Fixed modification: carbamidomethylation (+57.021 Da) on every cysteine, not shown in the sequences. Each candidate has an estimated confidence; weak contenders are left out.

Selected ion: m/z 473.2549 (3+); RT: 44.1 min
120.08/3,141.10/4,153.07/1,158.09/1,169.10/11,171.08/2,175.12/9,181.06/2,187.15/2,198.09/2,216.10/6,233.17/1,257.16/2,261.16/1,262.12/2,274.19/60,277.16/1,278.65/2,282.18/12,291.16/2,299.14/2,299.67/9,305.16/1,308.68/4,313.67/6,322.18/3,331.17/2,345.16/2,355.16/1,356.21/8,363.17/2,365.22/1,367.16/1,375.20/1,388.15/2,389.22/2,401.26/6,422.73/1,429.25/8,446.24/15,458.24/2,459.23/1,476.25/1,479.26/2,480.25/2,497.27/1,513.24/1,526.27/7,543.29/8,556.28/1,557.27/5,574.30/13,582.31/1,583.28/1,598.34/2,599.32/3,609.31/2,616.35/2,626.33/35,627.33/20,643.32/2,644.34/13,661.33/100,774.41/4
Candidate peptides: {"PALFNTISQGDVR": "near certain, 99%"}
Molecular formula: C62H100N18O20 | Error: +4.7 ppm | Backbone bonds with an ion: 11 of 12 | Species: Homo sapiens
Peak labels: 661.33 is y6; 274.19 is y2; 626.33 is b6-H2O; 446.24 is y4; 574.30 is y5; 644.34 is b6; 282.18 is b3; 169.10 is b2; 175.12 is y1; 429.25 is b4; 543.29 is b5; 526.27 is b5-NH3; 216.10 is internal-NT; 401.26 is a4; 557.27 is y5-NH3; 774.41 is y7; 141.10 is a2; 120.08 is imm F; 198.09 is internal-NT-H2O; 257.16 is y2-NH3; 643.32 is y6-H2O; 345.16 is internal-FNT-H2O; 616.35 is a6; 388.15 is internal-SQGD; 278.65 is y5-H2O++; 331.17 is y6++; 389.22 is y3; 262.12 is internal-FN; 363.17 is internal-FNT; 556.28 is y5-H2O; 158.09 is y1-NH3; 233.17 is internal-LF-CO; 261.16 is internal-LF; 476.25 is internal-LFNT; 375.20 is internal-LFN

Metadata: Taxon: Homo sapiens. MS2 fragmentation method: HCD.